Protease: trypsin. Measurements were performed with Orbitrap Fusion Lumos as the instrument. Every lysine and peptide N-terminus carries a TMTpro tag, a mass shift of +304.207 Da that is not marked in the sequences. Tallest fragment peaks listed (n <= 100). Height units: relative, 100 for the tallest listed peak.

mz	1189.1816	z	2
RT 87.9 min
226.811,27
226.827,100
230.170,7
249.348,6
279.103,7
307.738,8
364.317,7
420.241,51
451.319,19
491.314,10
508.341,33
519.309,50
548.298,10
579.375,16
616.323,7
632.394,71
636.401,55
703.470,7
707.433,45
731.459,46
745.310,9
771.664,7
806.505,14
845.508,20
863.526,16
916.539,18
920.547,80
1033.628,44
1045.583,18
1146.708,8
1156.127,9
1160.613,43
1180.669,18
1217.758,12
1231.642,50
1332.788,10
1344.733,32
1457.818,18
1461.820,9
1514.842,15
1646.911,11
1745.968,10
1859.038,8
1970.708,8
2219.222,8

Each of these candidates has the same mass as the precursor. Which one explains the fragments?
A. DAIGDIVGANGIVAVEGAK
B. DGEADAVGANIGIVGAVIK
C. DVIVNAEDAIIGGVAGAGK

(C)
b and y ions matched to peaks: 5 for A, 2 for B and 28 for C.

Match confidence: 99%
Fragment ions:
ion	m/z
b1	420.241
y1	451.319
a2	491.314
y2	508.341
b2	519.309
y3	579.375
b3	632.394
y4	636.401
a4	703.470
y5	707.433
b4	731.459
y6	806.505
b5	845.508
y7	863.526
b6	916.539
y8	920.547
y9	1033.628
b7	1045.583
y10	1146.708
b8	1160.613
parent-17(2+)	1180.669
y11	1217.758
b9	1231.642
y12	1332.788
b10	1344.733
b11	1457.818
y13	1461.820
b12	1514.842
y15	1646.911
y16	1745.968
y17	1859.038